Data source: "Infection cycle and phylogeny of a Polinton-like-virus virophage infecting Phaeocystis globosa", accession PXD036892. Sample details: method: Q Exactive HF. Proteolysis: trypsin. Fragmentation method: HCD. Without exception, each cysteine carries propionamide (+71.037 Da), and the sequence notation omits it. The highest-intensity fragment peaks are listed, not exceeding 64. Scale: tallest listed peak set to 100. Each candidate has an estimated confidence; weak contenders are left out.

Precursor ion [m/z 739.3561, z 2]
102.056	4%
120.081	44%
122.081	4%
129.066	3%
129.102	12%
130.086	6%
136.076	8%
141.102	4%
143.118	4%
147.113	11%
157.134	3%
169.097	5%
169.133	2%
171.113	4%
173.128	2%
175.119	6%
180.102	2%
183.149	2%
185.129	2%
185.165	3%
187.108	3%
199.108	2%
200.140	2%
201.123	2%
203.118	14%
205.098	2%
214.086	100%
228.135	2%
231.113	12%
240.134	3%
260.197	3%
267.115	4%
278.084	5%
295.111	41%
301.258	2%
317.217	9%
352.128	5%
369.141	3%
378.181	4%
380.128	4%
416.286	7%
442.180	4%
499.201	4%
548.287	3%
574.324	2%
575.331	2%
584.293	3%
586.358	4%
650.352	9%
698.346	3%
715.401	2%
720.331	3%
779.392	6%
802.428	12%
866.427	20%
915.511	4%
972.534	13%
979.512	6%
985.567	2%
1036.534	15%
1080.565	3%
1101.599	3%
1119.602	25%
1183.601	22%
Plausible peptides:
* FM(+15.99)FGLSESM(+15.99)VGIK (0.99)
Modified residues: oxidation on M2 and oxidation on M9 | Precursor mass error: -1.1 ppm | Bond coverage: 10 of 12 | Protein match: peptidylprolyl isomerase (PANT1444_LOCUS20519, A0A7S0I4M1)
Interpreted peaks:
imm E: 102.056
imm F: 120.081
y(1)-H2O: 129.102
y(1)-NH3: 130.086
y(1): 147.113
b(2)-CH4SO: 231.113
y(2): 260.197
a(2): 267.115
b(2): 295.111
y(3): 317.217
b(3)-CH4SO: 378.181
y(4): 416.286
b(3): 442.180
b(4): 499.201
b(5)-CH4SO: 548.287
y(6)-CH4SO: 586.358
y(6): 650.352
y(7)-CH4SO: 715.401
y(7): 779.392
y(8)-CH4SO: 802.428
y(8): 866.427
y(9)-CH4SO: 915.511
y(10)-CH4SO: 972.534
y(9): 979.512
y(10): 1036.534
y(11)-CH4SO: 1119.602
y(11): 1183.601